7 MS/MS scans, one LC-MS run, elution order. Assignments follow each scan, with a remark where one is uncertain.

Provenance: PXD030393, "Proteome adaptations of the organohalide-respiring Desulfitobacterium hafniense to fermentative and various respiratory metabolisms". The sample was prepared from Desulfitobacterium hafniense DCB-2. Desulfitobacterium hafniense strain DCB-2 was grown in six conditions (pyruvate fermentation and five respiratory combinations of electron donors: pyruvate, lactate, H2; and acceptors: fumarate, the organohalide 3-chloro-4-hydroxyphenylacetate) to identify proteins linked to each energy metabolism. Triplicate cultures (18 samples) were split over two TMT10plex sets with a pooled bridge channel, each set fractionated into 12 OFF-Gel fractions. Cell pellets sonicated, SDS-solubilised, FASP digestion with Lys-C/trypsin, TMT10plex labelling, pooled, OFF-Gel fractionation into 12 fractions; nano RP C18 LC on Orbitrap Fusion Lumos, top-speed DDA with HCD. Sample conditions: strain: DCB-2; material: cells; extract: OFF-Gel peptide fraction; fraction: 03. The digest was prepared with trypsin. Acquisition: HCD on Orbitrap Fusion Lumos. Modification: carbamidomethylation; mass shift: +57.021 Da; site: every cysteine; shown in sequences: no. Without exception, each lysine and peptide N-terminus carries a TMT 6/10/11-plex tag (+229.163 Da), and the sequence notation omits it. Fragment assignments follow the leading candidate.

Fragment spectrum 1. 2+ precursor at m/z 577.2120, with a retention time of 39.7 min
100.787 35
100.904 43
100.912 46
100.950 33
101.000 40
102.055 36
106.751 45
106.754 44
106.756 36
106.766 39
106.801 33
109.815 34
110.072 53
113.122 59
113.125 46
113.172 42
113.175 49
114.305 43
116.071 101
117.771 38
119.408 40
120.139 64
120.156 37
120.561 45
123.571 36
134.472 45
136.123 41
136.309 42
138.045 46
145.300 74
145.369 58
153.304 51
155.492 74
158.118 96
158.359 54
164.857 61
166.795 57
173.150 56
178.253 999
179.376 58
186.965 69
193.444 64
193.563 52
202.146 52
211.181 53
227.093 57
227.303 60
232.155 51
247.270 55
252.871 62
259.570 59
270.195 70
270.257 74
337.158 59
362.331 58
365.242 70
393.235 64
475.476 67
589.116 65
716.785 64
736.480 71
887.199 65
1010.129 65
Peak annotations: none
Possible identities: not identified

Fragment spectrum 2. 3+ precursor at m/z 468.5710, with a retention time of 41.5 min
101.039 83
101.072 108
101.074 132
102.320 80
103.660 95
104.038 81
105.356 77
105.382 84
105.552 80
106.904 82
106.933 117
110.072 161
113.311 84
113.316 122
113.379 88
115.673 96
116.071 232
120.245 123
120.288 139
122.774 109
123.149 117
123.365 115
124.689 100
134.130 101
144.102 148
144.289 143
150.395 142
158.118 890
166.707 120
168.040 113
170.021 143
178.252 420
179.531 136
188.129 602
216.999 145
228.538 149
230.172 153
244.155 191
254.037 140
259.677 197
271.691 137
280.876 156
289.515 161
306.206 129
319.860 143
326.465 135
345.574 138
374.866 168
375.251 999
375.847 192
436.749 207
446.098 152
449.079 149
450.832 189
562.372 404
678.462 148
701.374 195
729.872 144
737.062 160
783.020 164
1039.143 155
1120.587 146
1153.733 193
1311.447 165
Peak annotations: none
Possible identities: none found

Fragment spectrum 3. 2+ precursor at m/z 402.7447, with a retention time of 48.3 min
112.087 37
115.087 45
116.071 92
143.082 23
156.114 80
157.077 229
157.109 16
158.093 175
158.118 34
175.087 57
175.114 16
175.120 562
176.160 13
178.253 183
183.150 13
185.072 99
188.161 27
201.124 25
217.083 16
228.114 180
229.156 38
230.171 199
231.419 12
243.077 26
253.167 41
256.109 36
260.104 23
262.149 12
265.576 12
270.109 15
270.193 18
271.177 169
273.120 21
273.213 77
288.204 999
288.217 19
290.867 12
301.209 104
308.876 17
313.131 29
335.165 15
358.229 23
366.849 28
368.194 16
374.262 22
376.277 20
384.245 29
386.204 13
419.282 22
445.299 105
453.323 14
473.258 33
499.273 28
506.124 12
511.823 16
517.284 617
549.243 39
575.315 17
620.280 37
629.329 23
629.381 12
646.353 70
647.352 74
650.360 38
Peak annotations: none
Possible identities: no reliable match

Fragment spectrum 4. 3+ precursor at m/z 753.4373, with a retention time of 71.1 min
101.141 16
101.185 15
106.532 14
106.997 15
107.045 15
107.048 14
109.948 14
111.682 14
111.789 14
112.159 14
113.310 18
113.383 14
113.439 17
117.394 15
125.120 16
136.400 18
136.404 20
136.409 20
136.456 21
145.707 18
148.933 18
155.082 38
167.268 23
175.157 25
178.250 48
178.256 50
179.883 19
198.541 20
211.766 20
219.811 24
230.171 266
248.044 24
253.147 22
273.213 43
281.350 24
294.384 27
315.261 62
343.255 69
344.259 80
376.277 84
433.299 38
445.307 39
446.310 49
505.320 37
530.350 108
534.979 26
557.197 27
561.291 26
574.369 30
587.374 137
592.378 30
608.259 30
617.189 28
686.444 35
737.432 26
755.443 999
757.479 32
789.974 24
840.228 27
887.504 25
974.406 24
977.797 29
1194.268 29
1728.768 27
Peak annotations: none
Possible identities: not identified

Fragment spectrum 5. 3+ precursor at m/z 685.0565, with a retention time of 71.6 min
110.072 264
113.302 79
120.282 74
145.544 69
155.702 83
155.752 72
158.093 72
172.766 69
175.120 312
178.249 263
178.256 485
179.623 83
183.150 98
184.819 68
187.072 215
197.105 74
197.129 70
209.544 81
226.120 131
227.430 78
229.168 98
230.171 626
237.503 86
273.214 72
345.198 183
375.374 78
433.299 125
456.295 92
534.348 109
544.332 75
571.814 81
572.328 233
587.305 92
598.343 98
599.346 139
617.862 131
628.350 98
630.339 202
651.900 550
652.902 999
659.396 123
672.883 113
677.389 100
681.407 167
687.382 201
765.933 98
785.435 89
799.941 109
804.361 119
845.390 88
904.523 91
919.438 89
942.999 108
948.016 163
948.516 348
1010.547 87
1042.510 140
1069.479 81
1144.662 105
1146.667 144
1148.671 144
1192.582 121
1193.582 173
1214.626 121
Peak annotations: y(1) +R (175.120) | y(4) +PLA (456.295) | y(6) +PQ (681.407) | b(1) +D (345.198) | b(3) +QN (587.305) | b(5) +EE (845.390) | b(7)++ +GK (630.339) | y(1)-NH3 (158.093) | whole tag (230.171)
Possible identities:
1) DQNEEGKLPQPLAR [good, 90%]
Precursor error: +5.2 ppm

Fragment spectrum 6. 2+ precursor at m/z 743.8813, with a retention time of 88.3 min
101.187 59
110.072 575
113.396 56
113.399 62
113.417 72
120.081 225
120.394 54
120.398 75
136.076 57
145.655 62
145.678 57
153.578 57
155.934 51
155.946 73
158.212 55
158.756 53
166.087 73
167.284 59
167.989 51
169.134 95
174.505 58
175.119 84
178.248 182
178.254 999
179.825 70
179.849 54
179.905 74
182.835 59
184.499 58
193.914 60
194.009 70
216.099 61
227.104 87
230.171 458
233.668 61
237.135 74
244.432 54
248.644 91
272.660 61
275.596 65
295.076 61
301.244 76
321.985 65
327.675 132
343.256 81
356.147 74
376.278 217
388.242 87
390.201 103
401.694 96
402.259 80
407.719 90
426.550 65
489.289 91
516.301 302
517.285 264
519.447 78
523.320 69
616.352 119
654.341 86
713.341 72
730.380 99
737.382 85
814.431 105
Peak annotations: none
Possible identities: unknown

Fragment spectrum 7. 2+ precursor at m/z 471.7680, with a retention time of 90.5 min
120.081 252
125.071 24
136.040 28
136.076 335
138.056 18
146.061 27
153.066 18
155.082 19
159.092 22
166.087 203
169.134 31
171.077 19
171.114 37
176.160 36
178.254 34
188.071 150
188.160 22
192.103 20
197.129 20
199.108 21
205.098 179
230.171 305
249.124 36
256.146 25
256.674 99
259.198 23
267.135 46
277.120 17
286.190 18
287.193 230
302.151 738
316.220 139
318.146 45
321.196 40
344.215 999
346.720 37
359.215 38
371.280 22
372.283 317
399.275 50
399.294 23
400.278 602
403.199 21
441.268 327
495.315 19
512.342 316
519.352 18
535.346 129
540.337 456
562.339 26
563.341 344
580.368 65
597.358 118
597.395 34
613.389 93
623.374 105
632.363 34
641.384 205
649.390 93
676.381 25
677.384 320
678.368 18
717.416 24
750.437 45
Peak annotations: none
Possible identities: unassigned